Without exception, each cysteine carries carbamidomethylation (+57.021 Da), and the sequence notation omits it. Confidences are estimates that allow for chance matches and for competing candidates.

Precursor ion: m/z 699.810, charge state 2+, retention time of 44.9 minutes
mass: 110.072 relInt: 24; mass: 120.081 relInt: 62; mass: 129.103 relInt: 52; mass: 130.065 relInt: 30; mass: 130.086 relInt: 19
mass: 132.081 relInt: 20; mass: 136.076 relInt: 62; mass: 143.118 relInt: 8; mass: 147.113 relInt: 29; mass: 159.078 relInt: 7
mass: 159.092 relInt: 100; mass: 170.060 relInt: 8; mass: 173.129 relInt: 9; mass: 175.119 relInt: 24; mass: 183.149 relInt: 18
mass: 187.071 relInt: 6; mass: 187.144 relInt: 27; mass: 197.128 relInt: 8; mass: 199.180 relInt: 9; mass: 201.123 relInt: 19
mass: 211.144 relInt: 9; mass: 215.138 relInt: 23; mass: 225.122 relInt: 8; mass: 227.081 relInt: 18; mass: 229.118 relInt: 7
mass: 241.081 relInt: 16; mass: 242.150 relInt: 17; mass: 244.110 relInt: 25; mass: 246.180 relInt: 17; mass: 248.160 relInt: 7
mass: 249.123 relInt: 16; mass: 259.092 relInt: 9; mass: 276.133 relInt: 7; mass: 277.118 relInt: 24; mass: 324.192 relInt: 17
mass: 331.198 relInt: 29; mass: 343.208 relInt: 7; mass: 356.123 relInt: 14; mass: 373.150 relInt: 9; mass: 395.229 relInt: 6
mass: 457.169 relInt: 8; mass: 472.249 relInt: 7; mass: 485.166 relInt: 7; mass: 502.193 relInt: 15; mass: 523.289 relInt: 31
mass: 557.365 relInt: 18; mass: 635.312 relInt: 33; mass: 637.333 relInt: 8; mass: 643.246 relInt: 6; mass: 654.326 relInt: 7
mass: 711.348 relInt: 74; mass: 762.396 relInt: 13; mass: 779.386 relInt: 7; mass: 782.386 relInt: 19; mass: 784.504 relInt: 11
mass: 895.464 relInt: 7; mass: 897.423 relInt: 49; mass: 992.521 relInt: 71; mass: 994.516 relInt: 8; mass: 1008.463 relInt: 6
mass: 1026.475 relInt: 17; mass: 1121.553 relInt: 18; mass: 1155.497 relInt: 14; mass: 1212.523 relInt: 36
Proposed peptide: WGEEWGMGGYVK, confident
Mods: none; Theoretical neutral mass: 1397.6074 Da; Cleavages seen: 9 of 11; Precursor neutral mass: 1397.605 Da; Residues the ladder does not order: G8-Y10
Annotation: y1-H2O at 129.103, y1-NH3 at 130.086, imm. Y at 136.076, y1 at 147.113, imm. W at 159.092, b2 at 244.110, y2 at 246.180, b3 at 373.150, b4 at 502.193, y5 at 523.289, y6 at 654.326, y7 at 711.348, y8 at 897.423, y9-H2O at 1008.463, y9 at 1026.475, y10 at 1155.497, y11 at 1212.523

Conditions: This one is from Homo sapiens. The fragmentation method was HCD.